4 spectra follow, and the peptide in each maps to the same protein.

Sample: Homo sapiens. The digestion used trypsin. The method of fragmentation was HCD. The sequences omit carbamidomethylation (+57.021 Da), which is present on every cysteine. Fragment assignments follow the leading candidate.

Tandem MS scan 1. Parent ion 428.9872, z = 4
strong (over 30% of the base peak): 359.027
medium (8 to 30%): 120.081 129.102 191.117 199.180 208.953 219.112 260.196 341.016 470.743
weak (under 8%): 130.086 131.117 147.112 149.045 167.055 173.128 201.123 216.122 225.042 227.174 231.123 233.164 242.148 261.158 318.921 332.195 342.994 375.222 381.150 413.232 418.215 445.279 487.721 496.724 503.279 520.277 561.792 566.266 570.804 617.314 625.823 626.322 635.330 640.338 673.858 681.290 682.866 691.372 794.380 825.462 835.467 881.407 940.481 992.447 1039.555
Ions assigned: 147.112 is y1+; 260.196 is y2+; 375.222 is y3+; 503.279 is y4+; 640.338 is y5+; 825.462 is y7+; 413.232 is y7++; 940.481 is y8+; 470.743 is y8++; 1039.555 is y9+; 520.277 is y9++; 570.804 is y10++; 691.372 is y12++; 219.112 is b2+; 332.195 is b3+; 445.279 is b4+; 129.102 is y1-H2O+; 130.086 is y1-NH3+; 561.792 is y10-H2O++; 625.823 is y11-H2O++; 626.322 is y11-NH3++; 682.866 is y12-NH3++; 191.117 is a2+; 381.150 is HQD internal; 120.081 is immonium F
Best candidate: AFLLQTVDGKHQDLK [0.99]

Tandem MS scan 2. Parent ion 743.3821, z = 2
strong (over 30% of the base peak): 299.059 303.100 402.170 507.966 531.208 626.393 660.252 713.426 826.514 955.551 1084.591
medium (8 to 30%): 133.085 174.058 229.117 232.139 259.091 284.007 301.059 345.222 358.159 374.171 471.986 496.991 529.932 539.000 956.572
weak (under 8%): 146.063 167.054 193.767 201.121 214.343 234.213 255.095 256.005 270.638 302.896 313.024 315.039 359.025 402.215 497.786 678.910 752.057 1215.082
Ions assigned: 232.139 is y2+; 345.222 is y3+; 626.393 is y6+; 713.426 is y7+; 826.514 is y8+; 955.551 is y9+; 1084.591 is y10+; 174.058 is b1+; 303.100 is b2+; 402.170 is b3+; 531.208 is b4+; 660.252 is b5+; 146.063 is a1+; 374.171 is a3+; 201.121 is LS internal; 229.117 is EV internal; 259.091 is EE internal; 358.159 is EVE internal
Best candidate: (+42.01)-MEVEELSPLALGR [0.99]

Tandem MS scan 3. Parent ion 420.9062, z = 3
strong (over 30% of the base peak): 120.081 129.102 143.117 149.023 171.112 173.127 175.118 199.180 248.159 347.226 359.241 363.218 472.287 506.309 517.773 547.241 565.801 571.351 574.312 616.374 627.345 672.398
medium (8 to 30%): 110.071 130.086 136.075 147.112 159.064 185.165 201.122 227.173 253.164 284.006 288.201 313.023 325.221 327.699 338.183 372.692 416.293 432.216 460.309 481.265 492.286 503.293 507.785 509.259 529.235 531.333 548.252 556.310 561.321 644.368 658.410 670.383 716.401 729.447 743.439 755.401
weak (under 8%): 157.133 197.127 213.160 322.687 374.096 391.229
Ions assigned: 175.118 is y1+; 288.201 is y2+; 359.241 is y3+; 506.309 is y4+; 517.773 is y8++; 574.312 is y9++; 227.173 is b2+; 627.345 is b5+; 755.401 is b6+; 509.259 is y8-NH3++; 565.801 is y9-NH3++; 199.180 is a2+; 529.235 is RN(+0.98)EQ internal; 120.081 is immonium F
Best candidate: IIRN(+0.98)EQFAIR [0.98]

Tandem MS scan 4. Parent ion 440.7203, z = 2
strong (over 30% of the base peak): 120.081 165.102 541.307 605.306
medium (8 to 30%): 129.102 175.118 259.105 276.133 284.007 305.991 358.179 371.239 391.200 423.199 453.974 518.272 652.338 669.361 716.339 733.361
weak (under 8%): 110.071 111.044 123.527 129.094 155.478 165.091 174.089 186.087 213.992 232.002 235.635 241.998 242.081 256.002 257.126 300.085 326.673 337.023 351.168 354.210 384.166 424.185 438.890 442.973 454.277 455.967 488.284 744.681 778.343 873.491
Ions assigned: 175.118 is y1+; 371.239 is y3+; 518.272 is y4+; 605.306 is y5+; 733.361 is y6+; 276.133 is b2+; 354.210 is y3-NH3+; 454.277 is y4-CH4SO+; 541.307 is y5-CH4SO+; 669.361 is y6-CH4SO+; 716.339 is y6-NH3+; 358.179 is y6-H2O++; 259.105 is b2-NH3+; 120.081 is immonium F
Best candidate: FQSM(+15.99)PVR [0.99]

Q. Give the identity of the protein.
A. M-phase inducer phosphatase 2 (CDC25B, P30305).

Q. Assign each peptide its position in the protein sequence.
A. IIRNEQFAIR (138-147), FQSMPVR (149-155), MEVEELSPLALGR (243-255), AFLLQTVDGKHQDLK (399-413).

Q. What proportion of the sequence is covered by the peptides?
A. Of 580 residues, they cover 45 (8%).